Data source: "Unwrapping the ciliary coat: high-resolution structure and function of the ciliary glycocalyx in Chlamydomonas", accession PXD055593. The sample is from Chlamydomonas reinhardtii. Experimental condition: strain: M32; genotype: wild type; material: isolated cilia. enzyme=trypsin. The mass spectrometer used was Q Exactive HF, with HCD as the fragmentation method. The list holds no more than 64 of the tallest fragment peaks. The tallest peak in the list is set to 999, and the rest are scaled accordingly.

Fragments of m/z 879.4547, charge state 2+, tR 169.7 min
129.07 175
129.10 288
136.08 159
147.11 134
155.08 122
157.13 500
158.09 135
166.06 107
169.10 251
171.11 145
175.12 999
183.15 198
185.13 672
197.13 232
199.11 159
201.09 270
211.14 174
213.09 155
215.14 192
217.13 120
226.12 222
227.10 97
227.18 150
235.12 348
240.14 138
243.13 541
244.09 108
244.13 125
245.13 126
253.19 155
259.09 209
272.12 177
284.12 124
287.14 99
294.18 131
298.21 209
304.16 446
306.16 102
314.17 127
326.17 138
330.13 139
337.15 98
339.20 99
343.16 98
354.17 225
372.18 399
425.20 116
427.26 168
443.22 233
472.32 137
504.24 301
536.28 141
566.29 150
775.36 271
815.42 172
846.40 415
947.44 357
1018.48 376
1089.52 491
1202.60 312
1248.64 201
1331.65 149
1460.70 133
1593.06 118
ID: ALLEELAATAAAEAEER (prob. 99%)
Elemental formula: C74H124N20O29; Calculated monoisotopic mass: 1756.8843 Da; Precursor error: +6.0 ppm; Bonds covered: 12 of 16; Protein: Flagellar radial spoke protein 3 (RSP3, P12759); Position in protein: 415-431; Species: Chlamydomonas reinhardtii
Identified fragments: 157.13 is a2 | 158.09 is y1-NH3 | 175.12 is y1 | 185.13 is b2 | 201.09 is internal-AE | 215.14 is internal-LE-CO | 226.12 is internal-AAT-H2O | 227.18 is internal-LL | 243.13 is internal-LE | 244.13 is internal-AAT | 259.09 is internal-EE | 272.12 is internal-AAE | 287.14 is y2-NH3 | 298.21 is b3 | 304.16 is y2 | 314.17 is internal-ELA | 330.13 is internal-EAE | 343.16 is internal-AAAE | 354.17 is internal-LEE-H2O | 372.18 is internal-LEE | 427.26 is b4 | 443.22 is internal-EELA | 504.24 is y4 | 775.36 is y7 | 846.40 is y8 | 947.44 is y9 | 1018.48 is y10 | 1089.52 is y11 | 1202.60 is y12 | 1331.65 is y13 | 1460.70 is y14